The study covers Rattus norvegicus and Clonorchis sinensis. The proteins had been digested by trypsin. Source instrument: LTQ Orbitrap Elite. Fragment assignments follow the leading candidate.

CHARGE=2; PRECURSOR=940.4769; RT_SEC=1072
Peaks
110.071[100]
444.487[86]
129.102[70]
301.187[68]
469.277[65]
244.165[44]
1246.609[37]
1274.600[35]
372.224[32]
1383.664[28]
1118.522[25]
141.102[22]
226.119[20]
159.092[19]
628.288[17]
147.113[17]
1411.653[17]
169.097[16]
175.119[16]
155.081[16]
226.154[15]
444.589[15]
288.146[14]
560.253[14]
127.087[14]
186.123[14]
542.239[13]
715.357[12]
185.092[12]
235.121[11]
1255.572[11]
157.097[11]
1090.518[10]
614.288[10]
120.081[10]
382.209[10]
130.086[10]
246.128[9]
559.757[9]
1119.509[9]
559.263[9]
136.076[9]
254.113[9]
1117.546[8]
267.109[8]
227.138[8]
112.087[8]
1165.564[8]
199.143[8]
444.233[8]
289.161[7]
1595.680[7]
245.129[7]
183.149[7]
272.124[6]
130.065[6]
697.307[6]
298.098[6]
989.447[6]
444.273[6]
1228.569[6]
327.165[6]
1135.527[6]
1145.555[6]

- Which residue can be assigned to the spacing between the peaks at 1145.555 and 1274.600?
  Here the gap is 129.045, a match for glutamate (E) with its residue mass of 129.043.

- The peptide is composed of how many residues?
  Residue count: 17.

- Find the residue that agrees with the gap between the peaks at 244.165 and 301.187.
  Observed difference: 57.022. Matching residue: glycine (G). Residue mass: 57.021.

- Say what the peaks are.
  147.113 = y1 +K, 244.165 = y2 +P, 301.187 = y3 +G, 372.224 = y4 +A, 469.277 = y5 +P, 157.097 = b2 +GV, 715.357 = b7, 1145.555 = b10 +PFW, 1274.600 = b11 +E, 1411.653 = b12 +H, 130.086 = y1-NH3, 227.138 = y2-NH3, 129.102 = a2, 226.154 = a3, 1246.609 = a11, 1383.664 = a12, 127.087 = int. GP-CO, 141.102 = int. PA-CO, 155.081 = int. GP, 169.097 = int. PA, 185.092 = int. PS, 226.119 = int. PAG, 235.121 = int. HP, 245.129 = int. PF, 254.113 = int. PSS-H2O, 267.109 = int. EH, 272.124 = int. PSS, 288.146 = int. MR, 559.263 = int. PSSMR, 560.253 = int. PFWE, 697.307 = int. PFWEH, 110.071 = immonium H, 112.087 = immonium R-NH3, 120.081 = immonium F, 159.092 = immonium W

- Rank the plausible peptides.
  * GVPSSMRPFWEHPAGPK: high, 99%

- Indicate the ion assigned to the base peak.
  Identity of m/z 110.071: immonium H - the immonium ion of histidine.